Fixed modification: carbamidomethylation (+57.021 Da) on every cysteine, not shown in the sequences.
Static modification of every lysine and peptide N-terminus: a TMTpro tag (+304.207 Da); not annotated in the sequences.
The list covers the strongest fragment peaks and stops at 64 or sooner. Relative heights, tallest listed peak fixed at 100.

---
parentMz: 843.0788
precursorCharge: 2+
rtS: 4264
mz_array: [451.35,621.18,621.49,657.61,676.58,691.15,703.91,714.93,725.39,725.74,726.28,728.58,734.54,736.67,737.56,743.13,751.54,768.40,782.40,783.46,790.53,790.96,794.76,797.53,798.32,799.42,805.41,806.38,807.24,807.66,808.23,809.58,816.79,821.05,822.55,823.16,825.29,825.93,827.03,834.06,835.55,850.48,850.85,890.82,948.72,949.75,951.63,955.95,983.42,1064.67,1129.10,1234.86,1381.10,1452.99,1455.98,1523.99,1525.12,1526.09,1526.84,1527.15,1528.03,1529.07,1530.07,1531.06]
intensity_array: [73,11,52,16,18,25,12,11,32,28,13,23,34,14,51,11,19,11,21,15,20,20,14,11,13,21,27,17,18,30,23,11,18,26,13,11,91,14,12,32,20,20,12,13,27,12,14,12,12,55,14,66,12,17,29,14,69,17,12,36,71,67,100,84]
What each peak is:
mz,ion
451.35,y1 +K
621.49,y3 +GI
734.54,y4 +I
835.55,y5 +T
948.72,y6 +I
737.56,b1 +K
951.63,b3 +IT
1064.67,b4 +I
1234.86,b6 +GI
822.55,a2
834.06,precursor-H2O++
949.75,y6 isotope
Peptide call: KITIGIK
Posterior probability: 0.99
Modified residues: only the fixed ones
Chemical formula: C60[13C]21H144N12[15N]6O18
Calculated monoisotopic mass: 1684.1433 Da
Matched intensity: 26%
Residues the ladder does not order: G5-I6

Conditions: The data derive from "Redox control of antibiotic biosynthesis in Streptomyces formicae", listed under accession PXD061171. The sample was obtained from Streptomyces formicae. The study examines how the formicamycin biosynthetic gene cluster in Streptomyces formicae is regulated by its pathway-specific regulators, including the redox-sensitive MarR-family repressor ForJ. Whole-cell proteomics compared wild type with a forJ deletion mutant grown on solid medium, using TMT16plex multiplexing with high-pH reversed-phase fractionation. The sample: material: whole-cell biomass; medium: SFM agar; time: 5 days growth. The protein sample was treated with trypsin for digestion. MS instrument: Orbitrap Eclipse | fragmentation: CID. Low-resolution MS/MS; allow 0.5 m/z on fragment masses.